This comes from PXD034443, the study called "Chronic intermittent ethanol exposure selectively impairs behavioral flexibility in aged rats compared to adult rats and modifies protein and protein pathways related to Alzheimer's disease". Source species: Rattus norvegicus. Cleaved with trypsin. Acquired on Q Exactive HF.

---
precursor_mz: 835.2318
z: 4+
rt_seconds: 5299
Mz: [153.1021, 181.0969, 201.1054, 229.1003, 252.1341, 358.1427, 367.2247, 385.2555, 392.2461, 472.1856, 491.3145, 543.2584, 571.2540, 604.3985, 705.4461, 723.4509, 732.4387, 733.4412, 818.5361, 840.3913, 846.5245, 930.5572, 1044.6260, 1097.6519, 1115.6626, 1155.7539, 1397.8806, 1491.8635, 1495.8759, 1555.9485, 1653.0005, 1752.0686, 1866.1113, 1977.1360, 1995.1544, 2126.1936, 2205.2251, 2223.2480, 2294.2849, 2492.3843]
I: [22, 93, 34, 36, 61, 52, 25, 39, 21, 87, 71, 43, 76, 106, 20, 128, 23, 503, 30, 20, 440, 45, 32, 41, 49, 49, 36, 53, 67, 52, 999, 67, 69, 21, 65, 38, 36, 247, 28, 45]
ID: (tmtpro)-SVIEIPTAPMENVPSAEIK(tmtpro)PQIPIR
ID confidence: 0.99
Other possibilities: none close
Cleavages seen: 17 of 24; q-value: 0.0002; Stretches of unproven order: P6-T7, S15-A16, E17-I18, P20-I22, P23-R25
Fragment assignments: [(1653.0005, "y12"), (733.4412, "b4"), (846.5245, "b5"), (2223.2480, "y17"), (723.4509, "y6"), (604.3985, "b3"), (472.1856, "internal-PMEN"), (571.2540, "internal-PMENV"), (491.3145, "b2"), (1866.1113, "y14"), (1752.0686, "y13"), (1995.1544, "y15"), (358.1427, "internal-PME"), (1555.9485, "y11"), (1155.7539, "y7"), (1115.6626, "b8"), (930.5572, "internal-PSAEIK(tmtpro)"), (2492.3843, "y20"), (1097.6519, "b8-H2O"), (385.2555, "y3"), (2126.1936, "y16"), (229.1003, "internal-PM"), (1397.8806, "y9"), (2205.2251, "y17-H2O"), (201.1054, "internal-PM-CO"), (1044.6260, "b7"), (2294.2849, "y18"), (392.2461, "b1"), (1977.1360, "y15-H2O"), (705.4461, "a4")]